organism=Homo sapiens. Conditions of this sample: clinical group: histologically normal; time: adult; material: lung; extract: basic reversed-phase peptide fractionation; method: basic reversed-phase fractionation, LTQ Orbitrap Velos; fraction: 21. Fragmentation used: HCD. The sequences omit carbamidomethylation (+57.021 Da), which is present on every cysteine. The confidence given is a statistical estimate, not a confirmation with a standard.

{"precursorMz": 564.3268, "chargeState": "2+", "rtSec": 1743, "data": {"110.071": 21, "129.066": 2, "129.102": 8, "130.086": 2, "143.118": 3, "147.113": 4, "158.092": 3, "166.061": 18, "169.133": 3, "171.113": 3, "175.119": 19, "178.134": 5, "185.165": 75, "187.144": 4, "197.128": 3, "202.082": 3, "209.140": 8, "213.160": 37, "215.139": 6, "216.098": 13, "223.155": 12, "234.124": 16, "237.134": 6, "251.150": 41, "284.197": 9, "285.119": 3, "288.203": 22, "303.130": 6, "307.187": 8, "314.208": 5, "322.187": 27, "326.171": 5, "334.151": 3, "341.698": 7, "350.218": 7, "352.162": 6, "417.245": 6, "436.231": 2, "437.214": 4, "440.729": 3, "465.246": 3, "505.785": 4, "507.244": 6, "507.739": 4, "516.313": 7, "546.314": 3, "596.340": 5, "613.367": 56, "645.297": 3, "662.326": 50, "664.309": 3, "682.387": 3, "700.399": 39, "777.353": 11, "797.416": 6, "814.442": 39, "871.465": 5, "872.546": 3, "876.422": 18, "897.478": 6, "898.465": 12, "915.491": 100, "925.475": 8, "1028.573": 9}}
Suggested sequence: VLTNSPVELR, 99%
PTMs: none
Elemental formula: C49H86N14O16
Theoretical neutral mass: 1126.6346 Da
Explained intensity: 61%
Bonds covered: 9 of 9
Precursor neutral mass: 1126.639 Da
Fragment annotation:
  915.491 y8
  185.165 a2
  613.367 y5
  700.399 y6
  814.442 y7
  213.160 b2
  288.203 y2
  175.119 y1
  216.098 internal TN
  898.465 y8-NH3
  1028.573 y9
  307.187 y5++
  516.313 y4
  341.698 y6-H2O++
  215.139 internal LT
  797.416 y7-NH3
  417.245 y3
  897.478 y8-H2O
  303.130 internal TNS
  596.340 y5-NH3
  326.171 internal PVE
  314.208 b3
  505.785 y9-H2O++
  187.144 internal LT-CO
  158.092 y1-NH3
  197.128 internal PV
  169.133 internal PV-CO
  202.082 internal NS
  285.119 internal TNS-H2O
  682.387 y6-H2O